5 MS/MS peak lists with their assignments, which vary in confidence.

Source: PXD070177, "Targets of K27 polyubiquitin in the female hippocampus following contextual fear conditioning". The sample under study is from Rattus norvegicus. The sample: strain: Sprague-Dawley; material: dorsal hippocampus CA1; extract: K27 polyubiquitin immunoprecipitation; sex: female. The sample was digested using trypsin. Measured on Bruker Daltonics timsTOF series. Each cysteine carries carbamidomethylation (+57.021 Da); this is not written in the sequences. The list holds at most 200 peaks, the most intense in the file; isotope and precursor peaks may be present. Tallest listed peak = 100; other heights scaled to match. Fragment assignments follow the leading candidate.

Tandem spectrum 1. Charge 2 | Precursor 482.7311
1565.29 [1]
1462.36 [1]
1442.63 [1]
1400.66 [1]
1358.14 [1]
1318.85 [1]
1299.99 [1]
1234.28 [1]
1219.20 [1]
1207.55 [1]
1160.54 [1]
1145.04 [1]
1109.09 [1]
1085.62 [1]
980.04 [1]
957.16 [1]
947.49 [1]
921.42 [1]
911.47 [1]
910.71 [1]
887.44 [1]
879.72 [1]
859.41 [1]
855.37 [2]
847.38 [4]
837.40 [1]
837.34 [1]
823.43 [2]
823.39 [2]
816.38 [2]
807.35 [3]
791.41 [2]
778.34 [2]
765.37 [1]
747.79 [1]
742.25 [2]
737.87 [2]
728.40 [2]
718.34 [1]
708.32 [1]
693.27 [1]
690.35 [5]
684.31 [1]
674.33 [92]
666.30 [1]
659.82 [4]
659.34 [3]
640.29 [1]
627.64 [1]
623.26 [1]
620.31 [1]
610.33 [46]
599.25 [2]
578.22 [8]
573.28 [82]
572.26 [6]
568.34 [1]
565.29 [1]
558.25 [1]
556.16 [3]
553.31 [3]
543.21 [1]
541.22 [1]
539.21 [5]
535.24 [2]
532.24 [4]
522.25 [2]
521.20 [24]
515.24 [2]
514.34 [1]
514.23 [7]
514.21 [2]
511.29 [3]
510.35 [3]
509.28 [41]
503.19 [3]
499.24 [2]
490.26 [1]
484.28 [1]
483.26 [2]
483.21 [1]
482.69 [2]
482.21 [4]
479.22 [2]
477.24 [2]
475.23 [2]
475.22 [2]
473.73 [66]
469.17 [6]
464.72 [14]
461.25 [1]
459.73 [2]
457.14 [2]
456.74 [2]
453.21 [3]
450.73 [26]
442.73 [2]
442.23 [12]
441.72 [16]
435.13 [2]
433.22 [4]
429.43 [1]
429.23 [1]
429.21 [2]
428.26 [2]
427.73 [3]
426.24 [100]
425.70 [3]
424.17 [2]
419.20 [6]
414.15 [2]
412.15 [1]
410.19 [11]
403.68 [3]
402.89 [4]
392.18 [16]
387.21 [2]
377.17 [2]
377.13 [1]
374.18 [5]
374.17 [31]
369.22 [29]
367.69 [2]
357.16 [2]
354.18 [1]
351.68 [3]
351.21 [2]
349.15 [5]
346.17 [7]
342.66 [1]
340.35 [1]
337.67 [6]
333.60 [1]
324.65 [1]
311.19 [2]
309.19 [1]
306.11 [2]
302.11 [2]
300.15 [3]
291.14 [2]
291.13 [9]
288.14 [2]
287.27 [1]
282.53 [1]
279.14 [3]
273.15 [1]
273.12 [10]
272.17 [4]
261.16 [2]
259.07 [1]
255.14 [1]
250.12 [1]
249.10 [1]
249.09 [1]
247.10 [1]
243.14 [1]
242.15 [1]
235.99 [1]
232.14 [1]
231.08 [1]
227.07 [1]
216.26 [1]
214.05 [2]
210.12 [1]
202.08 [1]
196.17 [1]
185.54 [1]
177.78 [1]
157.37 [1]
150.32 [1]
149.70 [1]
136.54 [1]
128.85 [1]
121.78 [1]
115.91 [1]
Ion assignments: {"231.08": "int(TM(ox)-H2O)", "249.09": "int(TM(ox))", "255.14": "y2-NH3", "272.17": "y2", "273.12": "b2-H2O", "291.13": "b2", "302.11": "int(M(ox)GP)", "306.11": "int(TM(ox)G)", "337.67": "y6++", "351.21": "y3-H2O", "369.22": "y3", "374.17": "b3-H2O", "392.18": "b3", "410.19": "y7-H2O++", "412.15": "int(YTM(ox))", "419.20": "y7++", "426.24": "y4", "450.73": "prec-CH4SO++", "469.17": "int(YTM(ox)G)", "473.73": "prec-H2O++", "475.22": "b4-CH4SO", "509.28": "y5-CH4SO", "521.20": "b4-H2O", "532.24": "b5-CH4SO", "539.21": "b4", "573.28": "y5", "578.22": "b5-H2O", "674.33": "y6", "693.27": "b6", "837.40": "y7"}
Match: (fo)-VYTM(ox)GPPR, good
Explained intensity: 66%

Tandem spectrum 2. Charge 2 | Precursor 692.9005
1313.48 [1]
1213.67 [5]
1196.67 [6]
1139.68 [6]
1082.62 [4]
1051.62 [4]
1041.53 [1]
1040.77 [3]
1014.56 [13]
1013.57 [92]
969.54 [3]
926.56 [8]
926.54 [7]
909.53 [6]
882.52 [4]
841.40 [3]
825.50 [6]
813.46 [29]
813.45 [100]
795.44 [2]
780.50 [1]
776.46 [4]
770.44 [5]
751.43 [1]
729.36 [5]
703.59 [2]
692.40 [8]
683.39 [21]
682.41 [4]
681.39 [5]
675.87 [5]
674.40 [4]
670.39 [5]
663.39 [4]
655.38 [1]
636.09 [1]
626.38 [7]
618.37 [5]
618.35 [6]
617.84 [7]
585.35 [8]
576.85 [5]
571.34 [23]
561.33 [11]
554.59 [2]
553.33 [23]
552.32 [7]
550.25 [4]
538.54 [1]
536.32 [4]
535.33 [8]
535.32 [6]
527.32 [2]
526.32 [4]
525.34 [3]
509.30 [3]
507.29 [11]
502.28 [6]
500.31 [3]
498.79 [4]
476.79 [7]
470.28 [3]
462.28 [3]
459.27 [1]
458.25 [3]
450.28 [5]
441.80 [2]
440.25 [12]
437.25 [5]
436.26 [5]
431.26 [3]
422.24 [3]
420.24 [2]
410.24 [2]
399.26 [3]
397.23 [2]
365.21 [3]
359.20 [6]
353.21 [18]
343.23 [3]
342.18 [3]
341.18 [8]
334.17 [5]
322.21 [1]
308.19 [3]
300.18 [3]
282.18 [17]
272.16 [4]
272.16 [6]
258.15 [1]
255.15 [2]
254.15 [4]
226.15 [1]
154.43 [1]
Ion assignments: {"272.16": "int(TAV)", "308.19": "y6++", "440.25": "b4-H2O", "458.25": "b4", "470.28": "b9++", "498.79": "b10++", "527.32": "y5-NH3", "553.33": "b5-H2O", "561.33": "y11-H2O++", "571.34": "b5", "576.85": "b11++", "618.37": "y12-NH3++", "683.39": "prec-H2O++", "692.40": "prec++", "751.43": "b7-H2O", "813.46": "y8", "909.53": "y9-NH3", "926.56": "y9", "1139.68": "y11"}
Match: MLRGIPTAVGRGR as its M+1 isotope, tentative

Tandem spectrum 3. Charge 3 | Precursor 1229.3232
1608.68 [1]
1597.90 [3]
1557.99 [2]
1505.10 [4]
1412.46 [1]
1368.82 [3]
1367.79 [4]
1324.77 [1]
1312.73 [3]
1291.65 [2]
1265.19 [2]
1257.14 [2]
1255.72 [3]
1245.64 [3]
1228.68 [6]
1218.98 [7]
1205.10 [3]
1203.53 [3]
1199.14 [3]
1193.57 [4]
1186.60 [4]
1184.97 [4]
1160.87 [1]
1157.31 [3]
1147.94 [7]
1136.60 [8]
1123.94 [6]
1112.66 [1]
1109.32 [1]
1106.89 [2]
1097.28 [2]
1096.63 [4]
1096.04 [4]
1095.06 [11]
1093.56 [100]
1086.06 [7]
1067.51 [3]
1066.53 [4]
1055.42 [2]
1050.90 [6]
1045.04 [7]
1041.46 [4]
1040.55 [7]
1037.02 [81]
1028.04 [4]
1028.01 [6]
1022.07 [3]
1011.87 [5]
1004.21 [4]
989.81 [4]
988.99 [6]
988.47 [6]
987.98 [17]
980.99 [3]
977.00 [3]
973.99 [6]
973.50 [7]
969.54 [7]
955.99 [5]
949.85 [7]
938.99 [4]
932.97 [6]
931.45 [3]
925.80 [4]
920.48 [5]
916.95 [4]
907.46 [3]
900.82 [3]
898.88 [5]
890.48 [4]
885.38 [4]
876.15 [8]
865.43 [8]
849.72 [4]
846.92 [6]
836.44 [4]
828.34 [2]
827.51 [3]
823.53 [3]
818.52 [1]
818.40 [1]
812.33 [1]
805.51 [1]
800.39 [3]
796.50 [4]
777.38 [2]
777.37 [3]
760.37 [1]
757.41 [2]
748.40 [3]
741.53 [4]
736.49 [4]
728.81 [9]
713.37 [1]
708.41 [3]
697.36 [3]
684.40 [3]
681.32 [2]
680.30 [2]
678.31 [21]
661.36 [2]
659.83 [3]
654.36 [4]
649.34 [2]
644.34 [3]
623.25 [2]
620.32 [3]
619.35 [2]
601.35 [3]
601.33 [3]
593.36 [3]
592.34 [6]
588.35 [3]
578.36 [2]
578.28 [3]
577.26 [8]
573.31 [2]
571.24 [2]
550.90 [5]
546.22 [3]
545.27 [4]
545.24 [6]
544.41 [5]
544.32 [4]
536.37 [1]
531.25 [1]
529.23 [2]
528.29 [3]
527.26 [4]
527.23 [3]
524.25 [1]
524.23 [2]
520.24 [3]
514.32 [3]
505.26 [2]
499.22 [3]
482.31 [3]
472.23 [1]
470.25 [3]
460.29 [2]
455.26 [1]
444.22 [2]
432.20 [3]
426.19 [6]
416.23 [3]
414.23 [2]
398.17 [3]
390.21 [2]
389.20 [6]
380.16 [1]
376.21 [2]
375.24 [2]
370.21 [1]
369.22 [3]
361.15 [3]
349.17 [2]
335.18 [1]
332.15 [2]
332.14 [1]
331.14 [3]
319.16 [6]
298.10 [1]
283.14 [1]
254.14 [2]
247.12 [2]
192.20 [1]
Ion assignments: {"247.12": "y2", "283.14": "a2", "380.16": "b3-H2O", "389.20": "y4", "390.21": "y4 isotope", "398.17": "b3", "520.24": "y5", "527.23": "b4-H2O", "545.24": "b4", "577.26": "y6", "678.31": "y7", "777.37": "y8", "865.43": "b14++", "890.48": "y9", "1028.01": "b17-H2O++", "1037.02": "b17++", "1093.56": "b18++"}
Match: YFSFPGELLM(ox)RMLQMLVLPLIISSLVTGMAALD, tentative; or YFSFPGELLMRM(ox)LQMLVLPLIISSLVTGMAALD, speculative
Too few site-determining ions to place the modification firmly.

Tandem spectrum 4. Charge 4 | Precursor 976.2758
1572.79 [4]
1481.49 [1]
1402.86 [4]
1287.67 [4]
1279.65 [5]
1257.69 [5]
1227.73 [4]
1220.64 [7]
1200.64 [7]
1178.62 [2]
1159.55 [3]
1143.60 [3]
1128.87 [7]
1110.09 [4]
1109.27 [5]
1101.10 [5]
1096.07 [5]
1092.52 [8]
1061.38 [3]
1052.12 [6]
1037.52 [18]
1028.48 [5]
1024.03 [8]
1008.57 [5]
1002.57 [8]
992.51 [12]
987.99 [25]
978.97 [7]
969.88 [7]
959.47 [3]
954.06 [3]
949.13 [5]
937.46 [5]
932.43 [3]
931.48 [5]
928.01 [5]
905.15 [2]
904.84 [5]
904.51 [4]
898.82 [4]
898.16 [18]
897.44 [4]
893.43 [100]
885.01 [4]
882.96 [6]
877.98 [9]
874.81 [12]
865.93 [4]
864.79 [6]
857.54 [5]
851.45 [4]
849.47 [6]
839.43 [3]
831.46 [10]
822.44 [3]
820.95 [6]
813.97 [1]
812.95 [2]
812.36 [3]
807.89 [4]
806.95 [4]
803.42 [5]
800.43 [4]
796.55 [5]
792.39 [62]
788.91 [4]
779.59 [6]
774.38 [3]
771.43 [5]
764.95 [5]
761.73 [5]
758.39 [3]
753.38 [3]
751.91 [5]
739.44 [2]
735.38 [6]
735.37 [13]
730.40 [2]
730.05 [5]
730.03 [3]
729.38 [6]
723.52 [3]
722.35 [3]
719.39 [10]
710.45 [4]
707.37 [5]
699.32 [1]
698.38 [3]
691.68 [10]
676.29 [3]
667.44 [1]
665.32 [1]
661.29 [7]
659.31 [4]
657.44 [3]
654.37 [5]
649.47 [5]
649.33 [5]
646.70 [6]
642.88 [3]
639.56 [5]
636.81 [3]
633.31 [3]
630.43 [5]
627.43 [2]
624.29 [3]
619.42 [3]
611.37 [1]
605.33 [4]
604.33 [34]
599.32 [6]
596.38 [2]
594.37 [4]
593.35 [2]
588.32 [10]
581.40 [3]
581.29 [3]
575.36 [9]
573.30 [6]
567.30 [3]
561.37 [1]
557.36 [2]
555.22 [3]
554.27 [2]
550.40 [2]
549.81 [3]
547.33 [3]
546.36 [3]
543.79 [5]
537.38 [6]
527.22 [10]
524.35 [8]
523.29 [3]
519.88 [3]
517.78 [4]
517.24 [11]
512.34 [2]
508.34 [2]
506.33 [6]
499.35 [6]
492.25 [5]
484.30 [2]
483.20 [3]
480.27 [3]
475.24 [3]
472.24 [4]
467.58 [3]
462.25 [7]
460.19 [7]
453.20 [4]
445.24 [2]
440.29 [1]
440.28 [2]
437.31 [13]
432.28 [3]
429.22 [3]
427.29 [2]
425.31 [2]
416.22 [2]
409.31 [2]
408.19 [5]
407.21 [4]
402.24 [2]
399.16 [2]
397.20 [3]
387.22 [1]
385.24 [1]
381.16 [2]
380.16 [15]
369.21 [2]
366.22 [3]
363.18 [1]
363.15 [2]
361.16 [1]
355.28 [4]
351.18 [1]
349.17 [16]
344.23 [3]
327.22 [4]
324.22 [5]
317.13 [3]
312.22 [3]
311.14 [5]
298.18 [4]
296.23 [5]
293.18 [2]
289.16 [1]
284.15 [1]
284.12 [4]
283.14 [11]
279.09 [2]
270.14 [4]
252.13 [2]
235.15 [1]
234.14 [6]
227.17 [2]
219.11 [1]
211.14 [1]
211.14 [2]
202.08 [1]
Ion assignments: {"234.14": "y2", "283.14": "a2", "284.12": "int(PGE)", "311.14": "b2", "349.17": "y3", "380.16": "b3-H2O", "381.16": "b3-H2O isotope", "397.20": "int(PGEL)", "427.29": "int(LIIS)", "437.31": "int(LPLI)", "462.25": "y4", "527.22": "b4-H2O", "604.33": "y6", "605.33": "y6 isotope", "611.37": "int(PLIISS)", "624.29": "b5-H2O", "699.32": "b6", "735.37": "y7", "774.38": "y8-H2O", "792.39": "y8", "849.47": "y17-H2O++", "893.43": "y9", "978.97": "b16-NH3++", "992.51": "y10", "1279.65": "y13"}
Match: YFSFPGELLM(ox)RMLQMLVLPLIISSLVTGMAALDSK as its M+1 isotope, speculative; or YFSFPGELLM(ox)RMLQ(deam)MLVLPLIISSLVTGMAALDSK, speculative; or YFSFPGELLMRM(ox)LQ(deam)MLVLPLIISSLVTGMAALDSK, speculative; or YFSFPGELLMRMLQ(deam)M(ox)LVLPLIISSLVTGMAALDSK, speculative
Taxon: Rattus norvegicus

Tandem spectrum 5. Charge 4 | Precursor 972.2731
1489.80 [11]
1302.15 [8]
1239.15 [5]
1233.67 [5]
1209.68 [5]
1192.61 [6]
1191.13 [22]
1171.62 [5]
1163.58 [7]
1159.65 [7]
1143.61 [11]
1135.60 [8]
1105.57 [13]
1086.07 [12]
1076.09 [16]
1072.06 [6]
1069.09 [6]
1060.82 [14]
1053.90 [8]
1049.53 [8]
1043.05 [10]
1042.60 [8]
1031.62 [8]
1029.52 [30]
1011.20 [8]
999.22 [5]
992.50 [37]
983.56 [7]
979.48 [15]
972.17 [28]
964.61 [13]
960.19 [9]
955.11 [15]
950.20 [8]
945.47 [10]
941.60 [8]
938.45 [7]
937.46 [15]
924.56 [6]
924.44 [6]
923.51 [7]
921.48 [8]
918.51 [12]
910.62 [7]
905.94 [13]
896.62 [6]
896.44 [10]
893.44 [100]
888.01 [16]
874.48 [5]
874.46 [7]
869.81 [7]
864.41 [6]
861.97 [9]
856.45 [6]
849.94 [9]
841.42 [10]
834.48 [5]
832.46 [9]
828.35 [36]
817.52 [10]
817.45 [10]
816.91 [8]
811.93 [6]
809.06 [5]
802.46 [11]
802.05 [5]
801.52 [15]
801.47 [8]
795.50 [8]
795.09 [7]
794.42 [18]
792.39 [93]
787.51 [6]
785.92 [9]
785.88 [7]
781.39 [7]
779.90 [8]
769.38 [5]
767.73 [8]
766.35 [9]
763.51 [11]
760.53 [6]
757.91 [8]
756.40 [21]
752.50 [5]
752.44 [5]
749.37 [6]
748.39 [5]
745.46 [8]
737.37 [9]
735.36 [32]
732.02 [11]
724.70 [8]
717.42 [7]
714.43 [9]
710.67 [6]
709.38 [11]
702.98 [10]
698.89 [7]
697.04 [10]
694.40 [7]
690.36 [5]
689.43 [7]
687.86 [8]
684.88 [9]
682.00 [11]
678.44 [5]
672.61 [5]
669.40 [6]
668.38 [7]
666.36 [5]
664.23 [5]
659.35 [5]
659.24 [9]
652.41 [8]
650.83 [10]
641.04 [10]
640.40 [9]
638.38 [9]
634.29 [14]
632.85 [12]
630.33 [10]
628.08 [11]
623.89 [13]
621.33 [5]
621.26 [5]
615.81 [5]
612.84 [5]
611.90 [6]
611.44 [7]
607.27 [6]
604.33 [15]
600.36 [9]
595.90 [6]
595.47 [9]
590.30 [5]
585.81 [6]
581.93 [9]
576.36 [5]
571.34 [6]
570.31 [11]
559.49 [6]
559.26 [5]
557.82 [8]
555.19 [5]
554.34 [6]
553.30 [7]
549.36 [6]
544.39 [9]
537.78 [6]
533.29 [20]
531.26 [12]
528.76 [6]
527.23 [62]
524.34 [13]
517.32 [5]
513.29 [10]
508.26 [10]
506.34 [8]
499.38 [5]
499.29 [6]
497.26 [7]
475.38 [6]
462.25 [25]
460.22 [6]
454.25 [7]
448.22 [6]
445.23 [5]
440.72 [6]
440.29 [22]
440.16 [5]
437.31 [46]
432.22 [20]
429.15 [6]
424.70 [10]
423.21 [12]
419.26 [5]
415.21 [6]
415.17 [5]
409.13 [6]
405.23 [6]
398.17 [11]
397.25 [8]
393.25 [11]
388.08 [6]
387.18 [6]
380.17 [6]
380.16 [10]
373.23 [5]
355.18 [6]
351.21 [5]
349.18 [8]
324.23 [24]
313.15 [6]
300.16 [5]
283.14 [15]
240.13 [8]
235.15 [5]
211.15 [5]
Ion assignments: {"283.14": "a2", "324.23": "int(LPL)", "349.18": "y3", "380.16": "b3-H2O", "398.17": "b3", "437.31": "int(LPLI)", "445.23": "y4-NH3", "462.25": "y4", "524.34": "int(PLIIS)", "527.23": "b4-H2O", "533.29": "y5", "553.30": "y11++", "604.33": "y6", "687.86": "y14-H2O++", "735.36": "y7", "792.39": "y8", "828.35": "b7", "893.44": "y9", "979.48": "b16++", "992.50": "y10", "1105.57": "y11", "1192.61": "y12"}
Match: YFSFPGELLMRMLQMLVLPLIISSLVTGMAALDSK as its M+1 isotope, fair; or YFSFPGELLMRMLQ(deam)MLVLPLIISSLVTGMAALDSK, speculative
A deamidated peptide is hard to tell from a heavier isotope of the unmodified one.